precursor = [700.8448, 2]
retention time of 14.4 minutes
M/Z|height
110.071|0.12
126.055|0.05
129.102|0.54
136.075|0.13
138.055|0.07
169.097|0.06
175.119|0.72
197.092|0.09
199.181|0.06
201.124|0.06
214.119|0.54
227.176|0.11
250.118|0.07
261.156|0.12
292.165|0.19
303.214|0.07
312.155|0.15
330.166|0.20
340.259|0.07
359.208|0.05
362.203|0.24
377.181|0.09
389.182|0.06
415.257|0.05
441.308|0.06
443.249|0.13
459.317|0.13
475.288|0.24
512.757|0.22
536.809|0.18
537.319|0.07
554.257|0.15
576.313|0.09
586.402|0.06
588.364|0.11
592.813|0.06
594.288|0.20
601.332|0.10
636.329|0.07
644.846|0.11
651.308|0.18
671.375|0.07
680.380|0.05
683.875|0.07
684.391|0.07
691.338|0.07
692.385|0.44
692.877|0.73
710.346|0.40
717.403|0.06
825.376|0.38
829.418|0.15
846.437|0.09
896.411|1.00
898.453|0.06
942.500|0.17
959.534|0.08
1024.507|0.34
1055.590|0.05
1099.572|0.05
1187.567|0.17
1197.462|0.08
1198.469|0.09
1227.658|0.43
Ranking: {"VNYKADGVTYDR": "99%"}
Modifications: none
Formula: C61H93N17O21
Precursor mass error: +1.3 ppm
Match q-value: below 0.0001
From protein: Glycosyl hydrolase (Amuc_1120, B2UR61)
Residues: 157-168
Organism: Akkermansia muciniphila
Precursor neutral mass: 1399.675 Da
Peak identities: 896.41 (y8), 175.12 (y1), 214.12 (b2), 710.35 (y6), 825.38 (y7), 1024.51 (y9), 512.76 (y9++), 594.29 (y10++), 292.17 (int(YK)), 651.31 (y11++), 1187.57 (y10), 554.26 (y4), 829.42 (b8-H2O), 136.08 (Y immonium), 377.18 (b3), 197.09 (b2-NH3), 576.31 (b5), 691.34 (b6)
Probably mixed in: LSEILEEERKR (2+), giving 201.12 (b2), 303.21 (y2), 330.17 (b3), 443.25 (b4), 459.32 (y3), 717.40 (y5), 846.44 (y6), 1227.66 (b10)

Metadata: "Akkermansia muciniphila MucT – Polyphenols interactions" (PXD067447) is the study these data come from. The origin of the sample is Akkermansia muciniphila ATCC BAA-835. Sample details: strain: MucT (ATCC BAA-835); material: cells; medium: basal medium; treatment: vehicle control; time: 12 h. Digested with trypsin. The peptide ions were fragmented by HCD; the mass spectrometer was Orbitrap Exploris 480.